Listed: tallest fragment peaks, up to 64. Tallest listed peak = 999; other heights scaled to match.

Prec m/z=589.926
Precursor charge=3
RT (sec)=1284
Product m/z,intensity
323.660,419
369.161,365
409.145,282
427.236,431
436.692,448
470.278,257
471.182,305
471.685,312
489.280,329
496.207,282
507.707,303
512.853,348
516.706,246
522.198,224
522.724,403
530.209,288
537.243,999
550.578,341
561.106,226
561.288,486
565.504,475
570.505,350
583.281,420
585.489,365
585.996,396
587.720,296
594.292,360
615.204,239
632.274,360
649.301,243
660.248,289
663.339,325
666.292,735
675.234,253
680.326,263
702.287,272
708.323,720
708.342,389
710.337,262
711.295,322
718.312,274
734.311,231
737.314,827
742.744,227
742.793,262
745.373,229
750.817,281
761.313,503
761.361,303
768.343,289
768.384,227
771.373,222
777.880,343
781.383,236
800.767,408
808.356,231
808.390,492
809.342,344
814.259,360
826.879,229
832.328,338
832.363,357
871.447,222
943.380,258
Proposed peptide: GHENVEAAQAEY[+79.9663]IEK [0.99]
Modifications: phosphorylation on Y12
Molecular formula: C72H111N20O30P
Explained intensity: 23%
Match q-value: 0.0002
Protein: Propionyl-CoA carboxylase beta chain, mitochondrial (PCCB, P05166)
Labelled peaks: 537.243 (b5); 737.314 (b7); 666.292 (b6); 761.313 (y5); 369.161 (b7^2+); 632.274 (y4); 832.363 (y6); 507.707 (y8-17^2+); 943.380 (y7-17); 615.204 (int. EY[+79.9663]IE); 808.356 (b8)

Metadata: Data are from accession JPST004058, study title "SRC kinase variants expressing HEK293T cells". The sample derives from Homo sapiens. Sample details: strain: HEK293T; material: cell lysate; extract: TiO2 phosphopeptide enrichment. The peptides come from proteins digested with trypsin.